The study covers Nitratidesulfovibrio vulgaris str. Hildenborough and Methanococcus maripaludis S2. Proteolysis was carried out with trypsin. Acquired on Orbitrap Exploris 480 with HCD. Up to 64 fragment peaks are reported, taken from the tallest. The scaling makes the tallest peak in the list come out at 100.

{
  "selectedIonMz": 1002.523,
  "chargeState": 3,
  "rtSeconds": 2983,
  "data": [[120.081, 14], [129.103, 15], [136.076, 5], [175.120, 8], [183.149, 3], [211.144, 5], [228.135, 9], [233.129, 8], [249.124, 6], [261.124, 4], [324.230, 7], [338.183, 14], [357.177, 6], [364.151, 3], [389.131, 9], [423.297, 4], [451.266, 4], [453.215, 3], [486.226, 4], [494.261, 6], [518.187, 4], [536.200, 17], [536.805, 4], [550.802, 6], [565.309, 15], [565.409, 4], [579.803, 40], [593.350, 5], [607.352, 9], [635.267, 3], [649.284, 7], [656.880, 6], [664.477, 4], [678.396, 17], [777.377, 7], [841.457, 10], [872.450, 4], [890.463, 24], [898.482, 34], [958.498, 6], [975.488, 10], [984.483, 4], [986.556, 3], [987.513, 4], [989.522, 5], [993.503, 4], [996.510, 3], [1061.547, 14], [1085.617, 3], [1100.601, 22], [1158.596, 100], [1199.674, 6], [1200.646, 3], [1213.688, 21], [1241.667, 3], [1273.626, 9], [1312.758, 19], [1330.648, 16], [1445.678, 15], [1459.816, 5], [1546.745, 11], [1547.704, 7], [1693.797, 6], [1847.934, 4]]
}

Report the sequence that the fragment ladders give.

The precursor has m/z 1002.523 and charge 3+, which gives a neutral mass of 3004.547 Da.

y series, reading in from the C-terminus, initial value water plus a proton (19.018):
y1 175.120: +156.102 = R
y2 338.183: +163.063 = Y
y3 451.266: +113.083 = L/I
y4 565.309: +114.043 = N
y5 678.396: +113.087 = L/I
y6 841.457: +163.061 = Y
y7 898.482: +57.025 = G
y8 1061.547: +163.065 = Y
y9 1158.596: +97.049 = P
y10 1273.626: +115.030 = D
y11 1330.648: +57.022 = G
y12 1445.678: +115.030 = D
y14 1693.797: +248.119 = a mass that would fit F + T
MH+ - last y ion: 1311.76 = a gap, not read here

b ladder (N-terminus first), start = proton (1.007):
b2 228.135: +227.128 = a mass that would fit A + R, or L/I + N, or Q + V
b3 357.177: +129.042 = E
b4 486.226: +129.049 = E
b5 649.284: +163.058 = Y
b6 777.377: +128.093 = K
b7 890.463: +113.086 = L/I
b8 987.513: +97.050 = P
b9 1100.601: +113.088 = L/I
b10 1213.688: +113.087 = L/I
b11 1312.758: +99.070 = V
b12 1459.816: +147.058 = F
b ion 1847.934: +388.118 = a gap, not read here

From b 1459.816, y 1445.678 and the neutral mass: 101.07 = T

Putting the steps together: [227.128]EEYKLPLLVFTDGDPYGYLNLYR. This is not a full sequence. Leu and Ile weigh the same, so both are written L.

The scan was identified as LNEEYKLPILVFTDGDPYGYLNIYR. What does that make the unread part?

LN weighs 227.127, for the gap of 227.128.
Total: 3004.522 Da calculated, 3004.547 Da from the precursor.

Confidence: confident, 99%
Fragment matches: [(175.12, "y1"), (338.18, "y2"), (451.27, "y3"), (565.31, "y4"), (678.40, "y5"), (841.46, "y6"), (898.48, "y7"), (1061.55, "y8"), (1158.60, "y9"), (579.80, "y9 2+"), (1273.63, "y10"), (1330.65, "y11"), (1445.68, "y12"), (1693.80, "y14"), (228.14, "b2"), (357.18, "b3"), (486.23, "b4"), (649.28, "b5"), (777.38, "b6"), (890.46, "b7"), (987.51, "b8"), (494.26, "b8 2+"), (1100.60, "b9"), (550.80, "b9 2+"), (1213.69, "b10"), (607.35, "b10 2+"), (1312.76, "b11"), (656.88, "b11 2+"), (1459.82, "b12"), (1847.93, "b16"), (872.45, "b7-H2O"), (996.51, "parent-H2O 3+"), (183.15, "internal-LP-CO"), (211.14, "internal-LP"), (233.13, "internal-PY-CO"), (249.12, "internal-FT"), (261.12, "internal-PY"), (324.23, "internal-LPI"), (364.15, "internal-FTD"), (389.13, "internal-TDGD"), (423.30, "internal-PILV"), (536.20, "internal-NEEY"), (120.08, "imm(F)"), (136.08, "imm(Y)")]